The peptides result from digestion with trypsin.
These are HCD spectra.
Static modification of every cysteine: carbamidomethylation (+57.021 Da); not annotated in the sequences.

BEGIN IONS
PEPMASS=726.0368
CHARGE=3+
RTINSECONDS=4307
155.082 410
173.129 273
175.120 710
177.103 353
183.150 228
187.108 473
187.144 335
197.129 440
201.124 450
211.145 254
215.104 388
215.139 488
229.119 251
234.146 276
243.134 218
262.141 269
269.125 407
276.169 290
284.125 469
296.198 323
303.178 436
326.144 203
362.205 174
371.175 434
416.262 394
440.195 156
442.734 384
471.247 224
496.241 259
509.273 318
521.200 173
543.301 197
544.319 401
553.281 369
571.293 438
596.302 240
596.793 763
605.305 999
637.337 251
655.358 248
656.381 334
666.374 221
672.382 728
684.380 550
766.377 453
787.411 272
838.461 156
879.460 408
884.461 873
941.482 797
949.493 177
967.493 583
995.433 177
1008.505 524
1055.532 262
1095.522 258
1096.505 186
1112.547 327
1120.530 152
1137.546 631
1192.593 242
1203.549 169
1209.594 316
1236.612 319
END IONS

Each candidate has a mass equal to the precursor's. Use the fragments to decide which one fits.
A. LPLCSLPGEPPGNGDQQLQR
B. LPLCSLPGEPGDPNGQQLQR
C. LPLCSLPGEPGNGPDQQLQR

The answer is LPLCSLPGEPGNGPDQQLQR, option C.

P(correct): 0.90
Peak annotations: 175.120 = y1 | 303.178 = y2 | 416.262 = y3 | 544.319 = y4 | 672.382 = y5 | 787.411 = y6 | 884.461 = y7 | 442.734 = y7²⁺ | 941.482 = y8 | 471.247 = y8²⁺ | 1055.532 = y9 | 1112.547 = y10 | 1209.594 = y11 | 605.305 = y11²⁺ | 211.145 = b2 | 571.293 = b5 | 684.380 = b6 | 838.461 = b8 | 967.493 = b9 | 655.358 = y5-NH3 | 1095.522 = y10-NH3 | 596.302 = y11-H2O²⁺ | 596.793 = y11-NH3²⁺ | 553.281 = b5-H2O | 949.493 = b9-H2O | 183.150 = a2 | 543.301 = a5 | 656.381 = a6 | 155.082 = internal PG | 173.129 = internal SL-CO | 201.124 = internal SL | 269.125 = internal PGN | 284.125 = internal PGE | 371.175 = internal PLC